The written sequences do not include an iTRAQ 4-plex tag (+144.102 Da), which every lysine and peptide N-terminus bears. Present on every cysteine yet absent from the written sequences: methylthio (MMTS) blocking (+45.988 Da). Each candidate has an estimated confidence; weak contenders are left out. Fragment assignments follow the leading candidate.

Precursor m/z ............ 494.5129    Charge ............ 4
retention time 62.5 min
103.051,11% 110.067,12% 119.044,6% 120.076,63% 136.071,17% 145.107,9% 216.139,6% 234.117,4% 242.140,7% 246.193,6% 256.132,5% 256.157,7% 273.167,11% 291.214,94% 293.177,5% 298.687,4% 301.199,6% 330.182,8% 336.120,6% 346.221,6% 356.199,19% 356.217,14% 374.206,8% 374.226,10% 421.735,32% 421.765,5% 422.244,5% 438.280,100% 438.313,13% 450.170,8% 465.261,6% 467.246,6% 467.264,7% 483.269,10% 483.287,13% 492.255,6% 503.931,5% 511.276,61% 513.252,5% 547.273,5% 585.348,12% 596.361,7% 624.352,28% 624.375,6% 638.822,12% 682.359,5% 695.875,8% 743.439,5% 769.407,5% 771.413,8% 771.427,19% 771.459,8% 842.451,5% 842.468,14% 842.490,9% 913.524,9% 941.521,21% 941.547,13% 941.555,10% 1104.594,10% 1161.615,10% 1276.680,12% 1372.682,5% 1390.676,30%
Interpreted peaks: y_1 (291.214), y_2 (438.280), y_3 (585.348), y_3^2+ (293.177), b_2 (273.167), b_4 (511.276), b_5 (624.352), b_6 (771.427), b_7 (842.468), b_7^2+ (421.735), b_8 (941.521), b_9 (1104.594), b_10 (1161.615), b_11^2+ (638.822), b_12 (1390.676), y_4-NH3 (682.359), b_3-H2O (356.199), b_12-H2O (1372.682), a_3 (346.221), a_5 (596.361), int. YGD (336.120), cleaved tag (145.107)
Candidate peptides:
1) AGTHIFAVYGDNFFK | high, 99%
Mods: only the fixed ones | Elemental formula: C89[13C]6H135N21[15N]2O23 | Calculated monoisotopic mass: 1974.0243 Da | Explained intensity: 57% | Cleavages seen: 12 of 14 | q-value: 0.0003

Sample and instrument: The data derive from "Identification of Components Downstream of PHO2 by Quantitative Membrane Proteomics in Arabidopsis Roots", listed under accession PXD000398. The analysed material came from Arabidopsis thaliana. The sample: material: root; fraction: SCX fraction 48. Cleavage enzyme: trypsin. MS used: TripleTOF 5600.